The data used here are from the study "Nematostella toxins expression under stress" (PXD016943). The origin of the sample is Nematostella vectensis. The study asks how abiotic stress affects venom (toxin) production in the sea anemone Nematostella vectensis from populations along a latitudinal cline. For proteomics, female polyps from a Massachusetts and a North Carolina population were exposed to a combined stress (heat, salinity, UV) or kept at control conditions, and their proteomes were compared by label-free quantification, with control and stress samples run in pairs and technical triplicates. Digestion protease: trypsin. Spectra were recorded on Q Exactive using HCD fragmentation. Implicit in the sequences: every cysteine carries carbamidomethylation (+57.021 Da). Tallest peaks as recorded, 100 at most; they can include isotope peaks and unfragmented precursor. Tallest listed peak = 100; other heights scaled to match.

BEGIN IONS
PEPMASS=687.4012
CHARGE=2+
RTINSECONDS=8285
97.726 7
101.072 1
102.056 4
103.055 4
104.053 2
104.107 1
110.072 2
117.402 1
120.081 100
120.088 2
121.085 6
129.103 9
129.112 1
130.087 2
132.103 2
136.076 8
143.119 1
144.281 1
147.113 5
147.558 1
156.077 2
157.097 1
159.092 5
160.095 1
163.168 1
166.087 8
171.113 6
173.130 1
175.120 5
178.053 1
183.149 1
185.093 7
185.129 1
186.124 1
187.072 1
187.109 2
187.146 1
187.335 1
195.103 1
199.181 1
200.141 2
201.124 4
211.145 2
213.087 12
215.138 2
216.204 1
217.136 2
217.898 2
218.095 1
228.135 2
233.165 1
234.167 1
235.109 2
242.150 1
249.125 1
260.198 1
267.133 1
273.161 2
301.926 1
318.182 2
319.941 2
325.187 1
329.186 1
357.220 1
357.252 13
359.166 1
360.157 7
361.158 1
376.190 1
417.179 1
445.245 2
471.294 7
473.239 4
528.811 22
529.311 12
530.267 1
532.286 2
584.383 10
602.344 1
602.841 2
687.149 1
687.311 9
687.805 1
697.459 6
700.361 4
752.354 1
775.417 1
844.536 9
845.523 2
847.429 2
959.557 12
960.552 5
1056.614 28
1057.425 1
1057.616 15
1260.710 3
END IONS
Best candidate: LGFPDFILNPLK
Reliability: 0.99
Close rivals: none in contention
Mods: none
Precursor mass error: +9.0 ppm
Matched intensity: 72%
Bond coverage: 11 of 11
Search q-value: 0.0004
Protein match: Uncharacterized protein (NEMVEDRAFT_v1g239405, A7RMN6)
Specificity: one end was not made by the enzyme
Residues whose order the peaks leave open: none
Marked peaks: 147.113 = y1; 260.198 = y2; 357.252 = y3; 471.294 = y4; 584.383 = y5; 697.459 = y6; 844.536 = y7; 959.557 = y8; 1056.614 = y9; 528.811 = y9²⁺; 602.344 = y10²⁺; 1260.710 = y11; 171.113 = b2; 318.182 = b3; 530.267 = b5; 129.103 = y1-H2O; 130.087 = y1-NH3; 143.119 = a2; 183.149 = int PL-CO; 185.093 = int PD-CO; 200.141 = int LN-CO; 211.145 = int PL; 213.087 = int PD; 228.135 = int LN; 325.187 = int LNP; 360.157 = int FPD; 376.190 = int DFI; 417.179 = int GFPD; 473.239 = int PDFI; 120.081 = immonium F; 121.085 = immonium F 13C; 361.158 = int FPD 13C; 529.311 = y9²⁺ 13C; 602.841 = y10²⁺ 13C; 960.552 = y8 13C; 1057.616 = y9 13C